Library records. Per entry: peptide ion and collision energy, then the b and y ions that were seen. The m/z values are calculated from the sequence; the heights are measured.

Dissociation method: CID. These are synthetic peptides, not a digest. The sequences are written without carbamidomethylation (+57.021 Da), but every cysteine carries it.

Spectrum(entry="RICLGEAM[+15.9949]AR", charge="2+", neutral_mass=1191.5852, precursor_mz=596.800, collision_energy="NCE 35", masses=[175.119, 246.156, 270.192, 297.139, 365.189, 382.192, 393.191, 430.223, 464.229, 474.225, 543.307, 600.329, 650.293, 729.371, 763.377, 800.408, 923.407, 947.444, 1018.481, 1036.491], heights=[5, 7, 4, 1, 1, 1, 3, 9, 51, 6, 27, 3, 8, 100, 8, 31, 7, 24, 19, 21], label=["y1", "y2", "b2", "y5^2", "b6^2", "y7^2", "y3", "b3", "y4", "b8^2", "b4", "b5", "y6", "b6", "y7", "b7", "y8", "b8", "b9", "y9"])

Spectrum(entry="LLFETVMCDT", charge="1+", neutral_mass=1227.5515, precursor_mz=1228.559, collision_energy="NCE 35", masses=[374.244, 395.123, 503.286, 526.164, 604.334, 625.232, 703.403, 726.280, 834.443, 855.322, 994.474, 1002.391, 1109.501, 1115.475], heights=[1, 1, 8, 7, 13, 9, 66, 12, 45, 7, 36, 25, 100, 1], label=["b3", "y3", "b4", "y4", "b5", "y5", "b6", "y6", "b7", "y7", "b8", "y8", "b9", "y9"])

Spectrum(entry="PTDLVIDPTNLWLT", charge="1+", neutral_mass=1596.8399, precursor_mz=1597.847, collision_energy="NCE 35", masses=[526.287, 532.313, 639.371, 646.356, 754.398, 844.456, 851.451, 952.499, 959.483, 1066.542, 1072.567, 1171.636, 1179.626, 1284.720, 1365.705, 1399.747, 1478.789, 1500.794], heights=[3, 1, 2, 2, 10, 15, 1, 6, 3, 6, 1, 5, 29, 3, 44, 2, 100, 3], label=["b5", "y4", "b6", "y5", "b7", "y7", "b8", "b9", "y8", "b10", "y9", "y10", "b11", "y11", "b12", "y12", "b13", "y13"])